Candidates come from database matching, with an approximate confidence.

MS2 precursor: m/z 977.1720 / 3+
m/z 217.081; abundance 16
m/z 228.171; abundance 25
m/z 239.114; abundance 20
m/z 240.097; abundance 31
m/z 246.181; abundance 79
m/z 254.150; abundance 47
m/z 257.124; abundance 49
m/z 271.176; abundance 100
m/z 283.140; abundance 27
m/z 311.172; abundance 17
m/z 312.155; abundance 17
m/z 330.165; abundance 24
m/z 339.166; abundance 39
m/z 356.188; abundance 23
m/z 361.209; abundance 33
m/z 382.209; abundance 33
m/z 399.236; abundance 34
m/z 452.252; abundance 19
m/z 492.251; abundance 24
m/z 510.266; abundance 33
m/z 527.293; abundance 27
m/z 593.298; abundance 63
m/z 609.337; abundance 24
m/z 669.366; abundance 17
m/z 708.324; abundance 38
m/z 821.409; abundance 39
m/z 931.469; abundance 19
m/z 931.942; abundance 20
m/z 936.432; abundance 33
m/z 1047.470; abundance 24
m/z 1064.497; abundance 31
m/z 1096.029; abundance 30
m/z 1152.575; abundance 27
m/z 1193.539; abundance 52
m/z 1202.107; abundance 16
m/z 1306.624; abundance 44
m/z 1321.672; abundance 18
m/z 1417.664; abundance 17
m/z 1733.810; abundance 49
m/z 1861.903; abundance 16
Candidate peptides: {"VK[+43.0058]QQVISEIKGNQQLEQDLDTMDVK": "high, 90%"}
Modifications: carbamylation on K2; Chemical formula: C123H209N35O45S; Monoisotopic mass: 2928.4863 Da; Taxon: Dreissena polymorpha; Residues whose order the peaks leave open: V1-K2, S7-I9, G11-Q14, V24-K25
Interpreted peaks: y2 = 246.181, y3 = 361.209, y4 = 492.251, y5 = 593.298, y6 = 708.324, y7 = 821.409, y8 = 936.432, y9 = 1064.497, y10 = 1193.539, y11 = 1306.624, y15 = 1733.810, y16 = 1861.903, y19^2+ = 1096.029, y20^2+ = 1152.575, y21^2+ = 1202.107, b2 = 271.176, b3 = 399.236, b4 = 527.293, y2-H2O = 228.171, y9-NH3 = 1047.470, y12-NH3 = 1417.664, y23-NH3^2+ = 1321.672, b2-NH3 = 254.150, b3-NH3 = 382.209, b4-NH3 = 510.266, b5-NH3 = 609.337, int SE = 217.081, int QQ = 257.124, int ISE-H2O = 312.155, int ISE = 330.165

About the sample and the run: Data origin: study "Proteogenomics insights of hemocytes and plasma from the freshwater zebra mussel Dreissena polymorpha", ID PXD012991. The sample material stems from Dreissena polymorpha. Proteolytic enzyme: trypsin. Instrument = Q Exactive.